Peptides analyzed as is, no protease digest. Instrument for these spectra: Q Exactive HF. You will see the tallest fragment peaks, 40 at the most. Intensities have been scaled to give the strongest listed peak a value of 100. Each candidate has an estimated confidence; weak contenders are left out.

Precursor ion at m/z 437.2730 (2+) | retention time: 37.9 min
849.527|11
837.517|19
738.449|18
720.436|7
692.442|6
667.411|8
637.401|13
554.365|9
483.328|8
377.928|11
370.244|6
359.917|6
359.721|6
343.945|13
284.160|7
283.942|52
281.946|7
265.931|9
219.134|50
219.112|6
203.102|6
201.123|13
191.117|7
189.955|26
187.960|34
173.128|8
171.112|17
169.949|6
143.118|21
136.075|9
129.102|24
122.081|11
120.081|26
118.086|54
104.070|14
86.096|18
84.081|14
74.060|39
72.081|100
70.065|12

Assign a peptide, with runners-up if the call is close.
VAKAIATTV (confidence 99%)

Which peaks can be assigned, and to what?
m/z 118.086: y1
m/z 219.134: y2
m/z 171.112: b2
m/z 370.244: b4
m/z 483.328: b5
m/z 554.365: b6
m/z 201.123: y2-H2O
m/z 637.401: b7-H2O
m/z 738.449: b8-H2O
m/z 143.118: a2
m/z 203.102: int. TT
m/z 72.081: Imm-V
m/z 74.060: Imm-T
m/z 84.081: Imm-K-NH3
m/z 86.096: Imm-L/I

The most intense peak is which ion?
The peak at m/z 72.081 is the ion Imm-V, which here means the immonium ion of valine.

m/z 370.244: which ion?
m/z 370.244 is b4: the first 4 residues (VAKA), charge 1+.

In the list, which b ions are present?
b2, b4, b5 and b6.

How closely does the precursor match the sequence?
Calculation gives m/z 437.2738, hence an error of -1.9 ppm.